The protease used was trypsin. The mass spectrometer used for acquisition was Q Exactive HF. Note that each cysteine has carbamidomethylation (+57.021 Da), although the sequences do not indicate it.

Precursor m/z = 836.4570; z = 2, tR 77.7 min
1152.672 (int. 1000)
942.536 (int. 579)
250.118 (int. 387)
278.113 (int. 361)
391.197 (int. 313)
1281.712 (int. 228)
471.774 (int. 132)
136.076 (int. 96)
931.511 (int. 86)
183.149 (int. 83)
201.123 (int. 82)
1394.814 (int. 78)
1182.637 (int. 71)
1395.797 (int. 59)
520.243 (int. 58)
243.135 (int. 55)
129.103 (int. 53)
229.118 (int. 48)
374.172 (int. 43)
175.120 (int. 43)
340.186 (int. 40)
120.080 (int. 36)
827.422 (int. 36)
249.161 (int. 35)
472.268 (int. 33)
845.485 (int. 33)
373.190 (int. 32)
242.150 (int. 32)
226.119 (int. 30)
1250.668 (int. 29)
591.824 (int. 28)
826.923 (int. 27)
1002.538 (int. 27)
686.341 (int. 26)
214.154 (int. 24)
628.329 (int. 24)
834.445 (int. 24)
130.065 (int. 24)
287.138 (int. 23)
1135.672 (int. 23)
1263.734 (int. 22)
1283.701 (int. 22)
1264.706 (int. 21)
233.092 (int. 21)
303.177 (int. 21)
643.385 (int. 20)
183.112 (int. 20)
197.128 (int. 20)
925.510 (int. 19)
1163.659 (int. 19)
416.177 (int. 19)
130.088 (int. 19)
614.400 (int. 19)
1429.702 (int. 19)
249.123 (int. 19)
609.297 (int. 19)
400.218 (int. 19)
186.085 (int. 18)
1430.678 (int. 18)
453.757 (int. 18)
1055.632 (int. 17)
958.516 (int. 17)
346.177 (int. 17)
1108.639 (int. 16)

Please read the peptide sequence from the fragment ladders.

Precursor (2+) at m/z 836.4570: neutral mass 1670.899 Da.

The y ladder begins at 19.018 (water plus a proton) and is read from the C-terminus:
y1 175.120: +156.102 = R
y2 303.177: +128.057 = Q
y? 643.385: +340.208 = a gap (residues unknown)
y? 845.485: +202.100 = tentatively T + T
y? 942.536: +97.051 = P
y? 1055.632: +113.096 = L/I
y? 1152.672: +97.040 = P
y? 1281.712: +129.040 = E
y? 1394.814: +113.102 = L/I
From the last y ion to the intact peptide (MH+): 277.09 = perhaps N + Y (order unknown)

With a proton (1.007) as the starting point, the b ladder from the N-terminus reads:
b2 278.113: +277.106 = perhaps N + Y (order unknown)
b3 391.197: +113.084 = L/I
b4 520.243: +129.046 = E
b? 827.422: +307.179 = a gap (residues unknown)

From these steps alone: <gap 277.106>LEPLP<gap 202.100><gap 340.208>QR. L stands for leucine or isoleucine, which have the same mass.

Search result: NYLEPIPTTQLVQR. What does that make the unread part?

The gap of 277.106 is NY, calculated 277.106.
The gap of 202.100 is TT, calculated 202.095.
The gap of 340.208 is QLV, calculated 340.211.
Peptide mass: 1670.899 Da (calculated).

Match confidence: 0.99
Assignments: 175.12 y1+; 303.18 y2+; 643.39 y5+; 845.49 y7+; 942.54 y8+; 471.77 y8++; 1055.63 y9+; 1152.67 y10+; 1281.71 y11+; 1394.81 y12+; 278.11 b2+; 391.20 b3+; 520.24 b4+; 827.42 b7+; 925.51 y8-NH3+; 1264.71 y11-NH3+; 373.19 b3-H2O+; 374.17 b3-NH3+; 250.12 a2+; 214.15 internal QL-CO; 242.15 internal QL; 243.14 internal LE; 340.19 internal LEP; 136.08 immonium Y